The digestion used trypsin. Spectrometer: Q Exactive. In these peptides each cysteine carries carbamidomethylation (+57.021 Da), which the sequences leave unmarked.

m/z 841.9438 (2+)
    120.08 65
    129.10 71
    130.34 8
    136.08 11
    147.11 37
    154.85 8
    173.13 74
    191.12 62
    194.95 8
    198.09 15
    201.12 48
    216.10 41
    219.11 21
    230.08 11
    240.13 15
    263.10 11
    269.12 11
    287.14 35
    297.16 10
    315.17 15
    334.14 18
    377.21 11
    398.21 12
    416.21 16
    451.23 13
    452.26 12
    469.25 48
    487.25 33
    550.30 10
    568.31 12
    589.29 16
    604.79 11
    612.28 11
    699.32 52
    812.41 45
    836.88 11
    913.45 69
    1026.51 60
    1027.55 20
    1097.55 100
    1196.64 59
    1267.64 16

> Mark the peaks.
120.08: Imm-F
129.10: y1-18
147.11: y1
173.13: a2
198.09: internal NT-18
201.12: b2
216.10: internal NT
269.12: internal NTA-18
287.14: internal NTA
297.16: b3-18
315.17: b3
398.21: b4-18
416.21: b4
452.26: y4
469.25: b5-18
487.25: b5
568.31: b6-18
612.28: y5
699.32: y6
812.41: y7
913.45: y8
1026.51: y9
1097.55: y10
1196.64: y11

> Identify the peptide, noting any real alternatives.
TVNTAVALTLSCFGTK
Est. probability: 99%

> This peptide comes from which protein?
Arginase-1 (Arg1, P07824), residues 292 to 307.

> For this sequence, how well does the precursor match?
The theoretical m/z is 841.9427, which gives an error of +1.3 ppm.

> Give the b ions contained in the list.
b2, b3, b4 and b5.

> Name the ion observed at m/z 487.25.
The ion observed at m/z 487.25 is b5. It represents the first 5 residues (TVNTA), charge 1+.